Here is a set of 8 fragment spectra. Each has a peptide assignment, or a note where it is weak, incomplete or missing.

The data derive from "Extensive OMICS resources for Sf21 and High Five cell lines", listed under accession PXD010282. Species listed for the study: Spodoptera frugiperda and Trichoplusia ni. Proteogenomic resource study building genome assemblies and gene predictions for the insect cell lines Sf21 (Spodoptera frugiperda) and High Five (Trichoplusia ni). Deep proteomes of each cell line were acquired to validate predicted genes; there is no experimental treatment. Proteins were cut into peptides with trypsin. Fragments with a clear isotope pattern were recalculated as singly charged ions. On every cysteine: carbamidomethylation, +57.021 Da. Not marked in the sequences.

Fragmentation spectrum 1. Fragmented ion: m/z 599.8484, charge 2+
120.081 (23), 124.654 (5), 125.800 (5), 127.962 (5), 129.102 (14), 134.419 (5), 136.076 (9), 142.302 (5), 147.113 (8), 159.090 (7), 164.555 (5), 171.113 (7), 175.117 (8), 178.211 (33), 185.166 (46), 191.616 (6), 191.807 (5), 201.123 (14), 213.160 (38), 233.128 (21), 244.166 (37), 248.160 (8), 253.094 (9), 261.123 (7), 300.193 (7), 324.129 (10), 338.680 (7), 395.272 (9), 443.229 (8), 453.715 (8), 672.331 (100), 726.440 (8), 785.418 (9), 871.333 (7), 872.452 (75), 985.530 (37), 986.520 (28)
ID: none found

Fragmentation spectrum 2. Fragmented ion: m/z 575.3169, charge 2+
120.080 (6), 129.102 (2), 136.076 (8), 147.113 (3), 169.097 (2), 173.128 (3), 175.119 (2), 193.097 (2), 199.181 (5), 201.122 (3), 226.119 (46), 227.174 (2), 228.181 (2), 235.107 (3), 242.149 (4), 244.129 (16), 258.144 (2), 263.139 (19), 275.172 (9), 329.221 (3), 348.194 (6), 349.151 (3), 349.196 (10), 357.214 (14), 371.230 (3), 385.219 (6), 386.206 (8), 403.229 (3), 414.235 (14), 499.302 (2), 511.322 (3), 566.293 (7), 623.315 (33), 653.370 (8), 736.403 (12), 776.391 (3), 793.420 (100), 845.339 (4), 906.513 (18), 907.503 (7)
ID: no reliable match

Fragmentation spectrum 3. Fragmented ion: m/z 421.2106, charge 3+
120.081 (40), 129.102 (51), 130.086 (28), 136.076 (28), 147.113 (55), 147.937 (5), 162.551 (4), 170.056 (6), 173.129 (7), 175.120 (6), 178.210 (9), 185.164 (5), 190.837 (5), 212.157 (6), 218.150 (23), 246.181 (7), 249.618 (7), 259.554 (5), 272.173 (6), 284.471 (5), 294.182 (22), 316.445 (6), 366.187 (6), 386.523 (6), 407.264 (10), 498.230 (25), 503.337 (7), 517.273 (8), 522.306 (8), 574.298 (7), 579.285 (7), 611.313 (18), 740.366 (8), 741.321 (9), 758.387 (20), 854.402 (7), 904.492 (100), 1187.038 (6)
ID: NNEPREDIFK, probability 98%
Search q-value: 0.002; Order taken from the database: P4-D7
Peak labels:
m/z 904.492: y7
m/z 147.113: y1
m/z 129.102: y1-18
m/z 120.081: F immonium
m/z 130.086: y1-17
m/z 498.230: internal-PRED
m/z 294.182: y2
m/z 758.387: internal-PREDIF
m/z 611.313: internal-PREDI
m/z 407.264: y3
m/z 517.273: y8^2
m/z 574.298: y9^2

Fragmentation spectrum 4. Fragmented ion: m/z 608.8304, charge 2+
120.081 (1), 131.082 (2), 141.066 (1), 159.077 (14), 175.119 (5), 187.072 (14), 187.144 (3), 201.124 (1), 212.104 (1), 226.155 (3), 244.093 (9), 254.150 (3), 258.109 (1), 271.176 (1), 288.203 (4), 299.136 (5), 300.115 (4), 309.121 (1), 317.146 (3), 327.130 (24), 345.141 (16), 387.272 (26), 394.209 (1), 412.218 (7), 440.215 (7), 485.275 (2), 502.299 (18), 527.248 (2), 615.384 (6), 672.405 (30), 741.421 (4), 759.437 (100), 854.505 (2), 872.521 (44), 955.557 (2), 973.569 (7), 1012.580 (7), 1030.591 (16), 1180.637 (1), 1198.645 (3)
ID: no peptide assigned

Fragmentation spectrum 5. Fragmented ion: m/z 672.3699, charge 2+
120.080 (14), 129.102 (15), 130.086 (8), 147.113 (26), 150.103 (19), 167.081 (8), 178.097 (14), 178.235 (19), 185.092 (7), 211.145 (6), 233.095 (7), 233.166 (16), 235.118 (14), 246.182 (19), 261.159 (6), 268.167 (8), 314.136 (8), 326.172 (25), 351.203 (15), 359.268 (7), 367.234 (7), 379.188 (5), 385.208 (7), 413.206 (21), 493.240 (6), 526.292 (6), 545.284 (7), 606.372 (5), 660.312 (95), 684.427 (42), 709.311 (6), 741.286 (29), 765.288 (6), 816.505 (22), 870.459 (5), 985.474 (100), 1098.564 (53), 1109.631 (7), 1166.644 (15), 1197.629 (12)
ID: no reliable match

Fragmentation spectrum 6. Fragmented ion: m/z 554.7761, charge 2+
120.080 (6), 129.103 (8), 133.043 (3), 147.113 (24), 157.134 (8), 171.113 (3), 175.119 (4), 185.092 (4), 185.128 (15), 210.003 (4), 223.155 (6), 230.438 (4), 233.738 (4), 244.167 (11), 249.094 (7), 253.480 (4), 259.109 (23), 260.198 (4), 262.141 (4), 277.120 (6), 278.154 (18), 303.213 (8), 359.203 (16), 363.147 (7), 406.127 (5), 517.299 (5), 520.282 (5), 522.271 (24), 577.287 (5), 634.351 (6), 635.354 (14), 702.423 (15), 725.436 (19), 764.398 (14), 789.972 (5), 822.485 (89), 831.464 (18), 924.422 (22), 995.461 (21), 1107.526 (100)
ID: IACELYPSR, probability 99%
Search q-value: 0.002; Order taken from the database: P7-S8
Peak labels:
m/z 522.271: y4
m/z 924.422: y7
m/z 995.461: y8
m/z 359.203: y3
m/z 185.128: b2
m/z 635.354: y5
m/z 764.398: y6
m/z 157.134: a2
m/z 175.119: y1
m/z 133.043: C(cam) immonium

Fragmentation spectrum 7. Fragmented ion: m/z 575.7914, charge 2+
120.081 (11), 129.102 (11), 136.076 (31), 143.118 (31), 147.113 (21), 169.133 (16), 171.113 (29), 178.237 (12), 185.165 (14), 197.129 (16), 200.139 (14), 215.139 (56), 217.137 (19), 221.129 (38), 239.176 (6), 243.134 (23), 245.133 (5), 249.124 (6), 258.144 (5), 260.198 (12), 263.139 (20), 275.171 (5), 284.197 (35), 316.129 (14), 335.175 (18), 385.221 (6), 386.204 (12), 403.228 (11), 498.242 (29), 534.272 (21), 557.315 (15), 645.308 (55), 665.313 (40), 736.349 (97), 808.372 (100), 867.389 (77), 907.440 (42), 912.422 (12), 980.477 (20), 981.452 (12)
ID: GLLMAMMQQK, probability 99%
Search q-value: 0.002; Order taken from the database: G1-L2
Peak labels:
m/z 736.349: y6
m/z 867.389: y7
m/z 665.313: y5
m/z 284.197: b3
m/z 143.118: a2
m/z 171.113: b2
m/z 147.113: y1
m/z 534.272: y4
m/z 980.477: y8
m/z 386.204: y3-17
m/z 129.102: y1-18
m/z 403.228: y3
m/z 385.221: y3-18
m/z 258.144: y2-17
m/z 275.171: y2

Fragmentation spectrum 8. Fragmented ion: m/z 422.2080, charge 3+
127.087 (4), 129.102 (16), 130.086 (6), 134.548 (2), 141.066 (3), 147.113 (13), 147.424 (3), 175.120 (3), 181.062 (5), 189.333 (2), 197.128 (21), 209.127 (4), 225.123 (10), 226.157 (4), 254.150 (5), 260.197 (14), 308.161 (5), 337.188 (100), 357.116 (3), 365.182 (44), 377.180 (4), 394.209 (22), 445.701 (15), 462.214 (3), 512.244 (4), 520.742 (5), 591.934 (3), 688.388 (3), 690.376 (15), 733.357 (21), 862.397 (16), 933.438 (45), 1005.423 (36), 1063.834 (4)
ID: AM[+15.9949]IENSDDILK, probability 35%
Peak labels:
m/z 933.438: y8
m/z 1005.423: b9
m/z 129.102: y1-18
m/z 690.376: y6
m/z 260.197: y2
m/z 147.113: y1
m/z 130.086: y1-17